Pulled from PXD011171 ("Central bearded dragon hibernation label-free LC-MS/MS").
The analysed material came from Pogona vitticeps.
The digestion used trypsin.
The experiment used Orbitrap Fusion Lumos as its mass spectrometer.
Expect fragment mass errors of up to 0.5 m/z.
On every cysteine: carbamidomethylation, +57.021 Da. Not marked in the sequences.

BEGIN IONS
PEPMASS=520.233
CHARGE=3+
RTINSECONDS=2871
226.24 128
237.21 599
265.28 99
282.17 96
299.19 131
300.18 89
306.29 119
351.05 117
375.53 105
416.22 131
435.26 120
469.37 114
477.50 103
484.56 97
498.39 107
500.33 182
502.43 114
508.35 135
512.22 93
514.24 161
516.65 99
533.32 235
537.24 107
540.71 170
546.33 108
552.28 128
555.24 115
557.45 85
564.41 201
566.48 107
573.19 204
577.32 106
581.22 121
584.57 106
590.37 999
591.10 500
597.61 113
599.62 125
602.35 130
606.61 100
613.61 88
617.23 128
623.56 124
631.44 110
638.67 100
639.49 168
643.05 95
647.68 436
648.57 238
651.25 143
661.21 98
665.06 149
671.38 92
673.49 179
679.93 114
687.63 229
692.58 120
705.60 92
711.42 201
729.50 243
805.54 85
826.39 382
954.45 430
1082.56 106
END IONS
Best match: TYDPQKDFEEMR
How sure: very strong
PTMs: none; Monoisotopic mass: 1557.6770 Da; Explained intensity: 38%; Cleavages seen: 10 of 11; Source protein: Cytochrome c oxidase subunit 6C (COX6C, A0ABM5GCA5)
Fragment matches: [(237.21, "a(2)"), (265.28, "b(2)"), (306.29, "y(2)"), (435.26, "y(3)"), (498.39, "b(8)++"), (546.33, "y(4)-H2O"), (564.41, "y(4)"), (590.37, "y(9)++"), (647.68, "y(10)++"), (711.42, "y(5)"), (729.50, "y(11)++"), (826.39, "y(6)"), (954.45, "y(7)"), (1082.56, "y(8)")]